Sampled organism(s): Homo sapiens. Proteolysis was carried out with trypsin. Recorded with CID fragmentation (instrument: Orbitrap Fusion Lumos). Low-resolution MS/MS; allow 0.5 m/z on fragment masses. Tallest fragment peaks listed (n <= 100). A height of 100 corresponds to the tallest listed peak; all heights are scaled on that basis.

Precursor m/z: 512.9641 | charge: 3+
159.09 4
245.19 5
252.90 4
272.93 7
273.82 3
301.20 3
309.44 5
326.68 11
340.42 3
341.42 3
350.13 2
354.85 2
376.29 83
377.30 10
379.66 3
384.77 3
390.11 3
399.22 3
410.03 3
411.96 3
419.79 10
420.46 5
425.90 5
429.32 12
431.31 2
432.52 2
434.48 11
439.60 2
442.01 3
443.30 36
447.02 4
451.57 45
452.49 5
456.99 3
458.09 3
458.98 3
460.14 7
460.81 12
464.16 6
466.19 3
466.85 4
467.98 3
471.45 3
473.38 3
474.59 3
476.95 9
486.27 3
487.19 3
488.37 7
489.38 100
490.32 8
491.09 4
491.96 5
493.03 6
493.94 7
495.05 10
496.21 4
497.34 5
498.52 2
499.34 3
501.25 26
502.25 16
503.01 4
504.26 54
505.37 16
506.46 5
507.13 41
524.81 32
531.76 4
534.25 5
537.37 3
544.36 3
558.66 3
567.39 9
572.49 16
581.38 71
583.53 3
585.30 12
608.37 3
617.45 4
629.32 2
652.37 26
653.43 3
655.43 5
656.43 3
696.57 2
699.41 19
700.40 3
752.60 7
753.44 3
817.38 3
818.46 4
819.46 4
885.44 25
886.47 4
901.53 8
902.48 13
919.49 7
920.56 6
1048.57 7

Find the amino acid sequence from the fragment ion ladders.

The precursor sits at m/z 512.9641 with charge 3+, so the neutral mass is 1535.870 Da.

The y series goes from the C-terminus, and its starting value is water plus a proton (19.018):
y1 376.29: +357.27 = K(+229.16)
y2 489.38: +113.09 = L/I
y3 652.37: +162.99 = Y
MH+ minus the last y ion: 884.51 = an unread stretch

Stepping through the b ions from the N-terminus, beginning from a proton (1.007):
b? 486.27: +485.26 = tentatively K(+229.16) + Q, order unknown
b? 585.30: +99.03 = V
b? 699.41: +114.11 = N
b? 885.44: +186.03 = W
b? 1048.57: +163.13 = Y
(MH+ - H2O) less the final b ion: 470.30 = tentatively K(+229.16) + L/I, order unknown

The steps fix [485.26 Da]VNWYLK[+229.1629], where a mass stands for residues that they leave open. L stands for leucine or isoleucine, which have the same mass.

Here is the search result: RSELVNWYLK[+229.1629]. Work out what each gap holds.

485.26 = RSEL (calculated 485.260)
Calculated mass 1535.866 Da; observed 1535.870 Da.

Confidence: very strong
Assignments: 159.09 -> immonium W, 326.68 -> y(3)^2+, 376.29 -> y(1), 377.30 -> y(1) M+1, 419.79 -> y(4)^2+, 434.48 -> b(7)-H2O^2+, 443.30 -> b(7)^2+, 476.95 -> y(5)^2+, 486.27 -> b(4), 489.38 -> y(2), 490.32 -> y(2) M+1, 507.13 -> precursor-H2O^3+, 524.81 -> b(8)^2+, 567.39 -> b(5)-H2O, 572.49 -> b(9)-H2O^2+, 581.38 -> b(9)^2+, 585.30 -> b(5), 652.37 -> y(3), 653.43 -> y(3) M+1, 699.41 -> b(6), 700.40 -> b(6) M+1, 885.44 -> b(7), 886.47 -> b(7) M+1, 1048.57 -> b(8)